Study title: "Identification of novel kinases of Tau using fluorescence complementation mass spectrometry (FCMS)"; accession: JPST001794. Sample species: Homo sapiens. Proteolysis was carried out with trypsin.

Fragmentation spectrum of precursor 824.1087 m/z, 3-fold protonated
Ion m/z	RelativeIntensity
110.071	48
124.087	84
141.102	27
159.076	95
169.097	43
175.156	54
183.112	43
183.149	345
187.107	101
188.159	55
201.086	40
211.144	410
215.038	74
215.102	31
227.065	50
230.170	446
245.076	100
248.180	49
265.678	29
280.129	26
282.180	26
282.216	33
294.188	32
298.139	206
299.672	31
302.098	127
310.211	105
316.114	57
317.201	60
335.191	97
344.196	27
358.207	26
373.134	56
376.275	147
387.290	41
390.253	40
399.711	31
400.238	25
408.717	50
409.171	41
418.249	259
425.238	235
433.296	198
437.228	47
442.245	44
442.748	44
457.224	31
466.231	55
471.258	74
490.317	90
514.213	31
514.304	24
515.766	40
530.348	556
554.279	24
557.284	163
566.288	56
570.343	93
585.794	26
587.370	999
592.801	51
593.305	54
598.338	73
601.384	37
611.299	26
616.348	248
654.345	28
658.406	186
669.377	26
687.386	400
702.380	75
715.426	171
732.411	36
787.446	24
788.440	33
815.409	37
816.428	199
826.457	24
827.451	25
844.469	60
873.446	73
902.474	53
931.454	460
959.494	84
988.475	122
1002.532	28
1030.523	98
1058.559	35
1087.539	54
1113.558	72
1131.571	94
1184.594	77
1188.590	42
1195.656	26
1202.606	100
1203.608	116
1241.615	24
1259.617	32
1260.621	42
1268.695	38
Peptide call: [+229.1629]-STPTAEDVTAPLVDE[+57.0215]GAPGK[+229.1629]
Reliability: 0.35
Other candidates: none in contention
Measured neutral mass: 2469.304 Da
Peak labels: 376.275 y1, 433.296 y2, 530.348 y3, 265.678 y3²⁺, 601.384 y4, 658.406 y5, 844.469 y6, 959.494 y7, 1058.559 y8, 1268.695 y10, 317.201 b1, 418.249 b2, 616.348 b4, 687.386 b5, 816.428 b6, 931.454 b7, 1030.523 b8, 1131.571 b9, 1202.606 b10, 826.457 y6-H2O, 827.451 y6-NH3, 400.238 b2-H2O, 598.338 b4-H2O, 669.377 b5-H2O, 1113.558 b9-H2O, 1184.594 b10-H2O, 390.253 a2, 1002.532 a8, 282.180 APL internal, 310.211 PLV internal, 316.114 AED internal, 425.238 PLVD internal, 514.213 PTAED internal, 611.299 PLVDE[+57.0215] internal, 230.170 whole tag, 1203.608 b10 13C